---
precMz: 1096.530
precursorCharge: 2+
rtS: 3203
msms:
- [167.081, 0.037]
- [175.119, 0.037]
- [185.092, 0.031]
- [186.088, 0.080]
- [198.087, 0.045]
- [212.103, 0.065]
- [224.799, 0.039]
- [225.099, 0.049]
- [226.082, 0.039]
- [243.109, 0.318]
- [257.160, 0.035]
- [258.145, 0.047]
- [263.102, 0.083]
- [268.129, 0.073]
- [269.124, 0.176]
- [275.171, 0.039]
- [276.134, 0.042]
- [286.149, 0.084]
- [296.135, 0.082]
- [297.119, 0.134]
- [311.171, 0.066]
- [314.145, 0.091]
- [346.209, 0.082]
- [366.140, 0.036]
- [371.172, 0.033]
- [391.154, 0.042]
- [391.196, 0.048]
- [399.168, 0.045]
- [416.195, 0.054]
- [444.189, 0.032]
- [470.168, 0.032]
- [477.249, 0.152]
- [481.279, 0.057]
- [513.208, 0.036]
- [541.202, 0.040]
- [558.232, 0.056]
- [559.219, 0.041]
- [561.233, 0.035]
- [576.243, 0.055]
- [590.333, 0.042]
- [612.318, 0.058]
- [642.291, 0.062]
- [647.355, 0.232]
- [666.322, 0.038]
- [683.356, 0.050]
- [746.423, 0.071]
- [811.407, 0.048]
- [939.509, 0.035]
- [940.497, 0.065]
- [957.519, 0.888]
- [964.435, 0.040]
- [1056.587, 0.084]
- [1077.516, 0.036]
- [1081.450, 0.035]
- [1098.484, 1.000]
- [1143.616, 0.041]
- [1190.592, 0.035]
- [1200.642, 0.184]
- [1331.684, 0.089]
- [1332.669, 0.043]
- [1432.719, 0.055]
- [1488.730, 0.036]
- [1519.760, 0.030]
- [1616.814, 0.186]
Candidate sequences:
* ANGAFDPSTMGSVPNVGLMAQK, probability 98%
Mods: none
Theoretical neutral mass: 2191.0402 Da
Explained intensity: 64%
Backbone bonds with an ion: 17 of 21
Protein: Isocitrate dehydrogenase [NADP] (OGH68_02870, A0ABY6I0M4)
Protein positions: 393-414
Observed mass: 2191.045 Da
Order taken from the database: A1-N2, F5-D6, P14-N15, Q21-K22
Peak annotations: 167.081 (internal-PS-18); 185.092 (internal-PS); 186.088 (b2); 212.103 (internal-PN); 225.099 (b3-18); 226.082 (b3-17); 243.109 (b3); 257.160 (y2-18); 258.145 (y2-17); 263.102 (internal-FD); 275.171 (y2); 276.134 (internal-GAF); 286.149 (a4); 296.135 (b4-18); 297.119 (b4-17); 311.171 (internal-VPN); 314.145 (b4); 346.209 (y3); 444.189 (b5-17); 477.249 (y4); 481.279 (internal-PNVGL); 558.232 (b6-18); 559.219 (b6-17); 561.233 (internal-PSTMGS); 576.243 (b6); 590.333 (y5); 612.318 (internal-PNVGLM); 647.355 (y6); 746.423 (y7); 940.497 (y9-17); 957.519 (y9); 1056.587 (y10); 1143.616 (y11); 1200.642 (y12); 1331.684 (y13); 1432.719 (y14); 1519.760 (y15); 1616.814 (y16)

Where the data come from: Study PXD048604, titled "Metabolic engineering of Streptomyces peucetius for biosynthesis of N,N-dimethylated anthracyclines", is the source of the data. Sample source (organism): Streptomyces peucetius subsp. caesius. Cleaved with trypsin. Instrument: Q Exactive HF; fragmentation: HCD.